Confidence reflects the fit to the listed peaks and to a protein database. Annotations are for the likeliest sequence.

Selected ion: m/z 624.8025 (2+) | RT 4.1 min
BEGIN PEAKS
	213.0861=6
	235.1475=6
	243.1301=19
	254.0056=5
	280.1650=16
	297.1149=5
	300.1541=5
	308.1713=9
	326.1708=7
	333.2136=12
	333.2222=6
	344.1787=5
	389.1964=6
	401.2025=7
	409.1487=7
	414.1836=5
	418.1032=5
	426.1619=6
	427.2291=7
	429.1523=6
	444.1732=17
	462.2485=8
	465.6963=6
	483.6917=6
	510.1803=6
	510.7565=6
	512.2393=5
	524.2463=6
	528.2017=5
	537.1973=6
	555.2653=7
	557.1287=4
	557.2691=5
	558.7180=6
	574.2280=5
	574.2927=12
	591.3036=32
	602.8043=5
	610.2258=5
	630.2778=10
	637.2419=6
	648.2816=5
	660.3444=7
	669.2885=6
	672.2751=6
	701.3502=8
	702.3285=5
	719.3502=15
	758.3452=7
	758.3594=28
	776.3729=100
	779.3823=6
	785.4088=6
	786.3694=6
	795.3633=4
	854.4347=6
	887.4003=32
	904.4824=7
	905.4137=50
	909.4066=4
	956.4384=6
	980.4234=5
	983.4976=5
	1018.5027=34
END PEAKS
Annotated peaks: 333.21 = y3 +VSK, 462.25 = y4 +E, 591.30 = y5 +E, 719.35 = y6 +Q, 776.37 = y7 +G, 905.41 = y8 +E, 1018.50 = y9 +L, 344.18 = b3 +ETL, 701.35 = y6-H2O, 702.33 = y6-NH3, 758.36 = y7-H2O, 887.40 = y8-H2O, 213.09 = b2-H2O, 326.17 = b3-H2O, 512.24 = b5-H2O, 243.13 = internal-LE, 300.15 = internal-LEG, 401.20 = internal-TLEG
Rank 1: ETLEGQEEVSK [99%]
Protein match: Calmegin (Clgn, P52194)
Organism: Mus musculus
Order taken from the database: E1-T2, V9-K11

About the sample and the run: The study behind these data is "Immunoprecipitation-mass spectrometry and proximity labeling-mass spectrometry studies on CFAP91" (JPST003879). Species of origin: Mus musculus. Conditions of this sample: method: nanoLC-MS/MS, timsTOF Pro. Enzyme used for proteolysis: trypsin.